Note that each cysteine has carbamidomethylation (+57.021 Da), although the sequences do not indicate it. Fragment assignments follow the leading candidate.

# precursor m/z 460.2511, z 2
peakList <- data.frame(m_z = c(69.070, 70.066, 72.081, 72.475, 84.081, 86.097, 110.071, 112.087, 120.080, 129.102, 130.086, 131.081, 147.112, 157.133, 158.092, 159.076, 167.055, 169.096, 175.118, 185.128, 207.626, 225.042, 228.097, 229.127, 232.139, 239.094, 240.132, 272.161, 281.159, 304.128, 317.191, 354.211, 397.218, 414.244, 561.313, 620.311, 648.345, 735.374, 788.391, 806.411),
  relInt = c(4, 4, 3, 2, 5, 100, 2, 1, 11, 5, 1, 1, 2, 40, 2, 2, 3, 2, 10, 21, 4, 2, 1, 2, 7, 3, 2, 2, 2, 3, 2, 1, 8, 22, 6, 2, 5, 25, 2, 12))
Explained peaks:
m/z 175.118: y1 +R
m/z 317.191: y3 +AA
m/z 414.244: y4 +P
m/z 207.626: y4^2+
m/z 561.313: y5 +F
m/z 281.159: y5^2+
m/z 648.345: y6 +S
m/z 735.374: y7 +S
m/z 806.411: y8 +A
m/z 185.128: b2 +IA
m/z 272.161: b3 +S
m/z 158.092: y1-NH3
m/z 229.127: y2-NH3
m/z 397.218: y4-NH3
m/z 157.133: a2
m/z 131.081: int(AS-CO)
m/z 159.076: int(AS)
m/z 169.096: int(PA)
m/z 240.132: int(PAA)
m/z 70.066: immonium P
m/z 86.097: immonium L/I
m/z 112.087: immonium R-NH3
m/z 120.080: immonium F
Peptide: IASSFPAAR
Estimated confidence: 99%
Lower-ranked matches: none close
Elemental formula: C41H66N12O12; Precursor mass error: -5.1 ppm; Backbone bonds with an ion: 7 of 8; Neutral mass: 918.488 Da

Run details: Taxonomy: Nitrospira moscoviensis. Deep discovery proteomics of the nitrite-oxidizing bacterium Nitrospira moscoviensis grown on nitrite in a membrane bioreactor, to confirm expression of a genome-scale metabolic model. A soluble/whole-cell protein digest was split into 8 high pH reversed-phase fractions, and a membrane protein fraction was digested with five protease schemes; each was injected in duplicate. Sample details: run type: fraction series; strain: M-1; genome: NZ_CP011801.1; material: cells; medium: NOB mineral salts medium with nitrite; setting: membrane bioreactor, steady state; extract: soluble protein fraction, high pH reversed-phase fractionated; fraction: high pH fraction 4. The protease here was trypsin. Recorded on Q Exactive.